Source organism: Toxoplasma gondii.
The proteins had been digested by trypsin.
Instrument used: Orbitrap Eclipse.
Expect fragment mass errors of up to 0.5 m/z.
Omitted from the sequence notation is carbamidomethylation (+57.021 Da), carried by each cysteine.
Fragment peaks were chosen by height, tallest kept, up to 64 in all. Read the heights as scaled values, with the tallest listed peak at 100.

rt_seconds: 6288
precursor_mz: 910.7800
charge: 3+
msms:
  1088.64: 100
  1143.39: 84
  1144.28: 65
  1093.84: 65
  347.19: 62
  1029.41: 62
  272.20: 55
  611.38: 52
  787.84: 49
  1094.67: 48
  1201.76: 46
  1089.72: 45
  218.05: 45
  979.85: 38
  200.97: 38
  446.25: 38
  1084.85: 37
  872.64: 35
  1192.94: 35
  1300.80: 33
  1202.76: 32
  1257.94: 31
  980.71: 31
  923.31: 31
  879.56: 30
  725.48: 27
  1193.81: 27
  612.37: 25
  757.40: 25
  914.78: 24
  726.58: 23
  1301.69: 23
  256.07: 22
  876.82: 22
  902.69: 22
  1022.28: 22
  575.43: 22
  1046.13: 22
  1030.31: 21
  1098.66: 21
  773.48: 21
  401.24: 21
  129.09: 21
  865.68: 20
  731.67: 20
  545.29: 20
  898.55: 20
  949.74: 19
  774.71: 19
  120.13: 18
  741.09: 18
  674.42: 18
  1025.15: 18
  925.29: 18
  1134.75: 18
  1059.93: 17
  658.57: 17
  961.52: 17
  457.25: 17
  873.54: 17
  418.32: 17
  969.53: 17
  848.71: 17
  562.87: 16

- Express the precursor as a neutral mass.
  2729.318 Da = 3 × (m/z − 1.00728).

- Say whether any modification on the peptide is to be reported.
  No modification to report.

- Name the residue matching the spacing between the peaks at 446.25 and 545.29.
  A residue mass of 99.07, that of valine (V), matches the observed gap of 99.04.

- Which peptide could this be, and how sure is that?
  1) GCEVVEVLDEDGKVISEFNPLEPR (prob. 0.99)

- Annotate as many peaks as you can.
  1088.64 is y9, 1143.39 is y20++, 1093.84 is y19++, 347.19 is b3, 1029.41 is y18++, 272.20 is y2, 611.38 is y5, 1201.76 is y10, 1089.72 is y9 M+1, 218.05 is b2, 979.85 is y17++, 446.25 is b4, 872.64 is y7, 1192.94 is y21++, 1300.80 is y11, 1202.76 is y10 M+1, 923.31 is y16++, 725.48 is y6, 612.37 is y5 M+1, 1301.69 is y11 M+1, 773.48 is b7, 401.24 is y3, 865.68 is y15++ or b16++, 545.29 is b5, 120.13 is imm F, 674.42 is b6, 873.54 is y7 M+1